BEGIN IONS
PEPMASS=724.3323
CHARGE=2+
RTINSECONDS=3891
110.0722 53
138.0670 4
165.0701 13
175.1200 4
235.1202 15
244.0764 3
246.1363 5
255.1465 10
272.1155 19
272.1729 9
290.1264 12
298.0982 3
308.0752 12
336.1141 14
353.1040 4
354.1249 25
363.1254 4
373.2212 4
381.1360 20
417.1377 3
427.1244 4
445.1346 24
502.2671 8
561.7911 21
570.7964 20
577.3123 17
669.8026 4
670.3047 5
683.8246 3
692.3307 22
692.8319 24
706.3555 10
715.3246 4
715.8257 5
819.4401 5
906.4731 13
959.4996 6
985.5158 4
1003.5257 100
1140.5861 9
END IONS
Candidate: M[Oxidation]C[Carbamidomethyl]HPSIEGFTPR (0.99)
Modified residues: oxidation on M1 and carbamidomethylation on C2; Chemical formula: C61H94N18O19S2; Bond coverage: 9 of 11; Protein match: Carbamoyl-phosphate synthase [ammonia], mitochondrial (CPS1, P31327); Residues: 815-826; Residues the ladder does not order: M1-C2, G8-F9
Annotation:
m/z 110.0722: Imm-H
m/z 175.1200: y1
m/z 235.1202: int(HP)
m/z 244.0764: b2-CH4SO
m/z 255.1465: y2-NH3
m/z 272.1729: y2
m/z 298.0982: int(C[Carbamidomethyl]H)
m/z 308.0752: b2
m/z 373.2212: y3
m/z 381.1360: b3-CH4SO
m/z 417.1377: a3
m/z 427.1244: b3-H2O
m/z 445.1346: b3
m/z 502.2671: y9^2
m/z 561.7911: y10-H2O^2
m/z 570.7964: y10^2
m/z 577.3123: y5
m/z 692.3307: prec-CH4SO^2
m/z 692.8319: prec-CH4SO^2 isotope
m/z 706.3555: y6
m/z 715.3246: prec-H2O^2
m/z 715.8257: prec-H2O^2 isotope
m/z 819.4401: y7
m/z 906.4731: y8
m/z 985.5158: y9-H2O
m/z 1003.5257: y9
m/z 1140.5861: y10

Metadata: The sample derives from Homo sapiens. Conditions of this sample: method: Q Exactive, LC-MS/MS. The peptides result from digestion with trypsin. Fragmentation technique: HCD.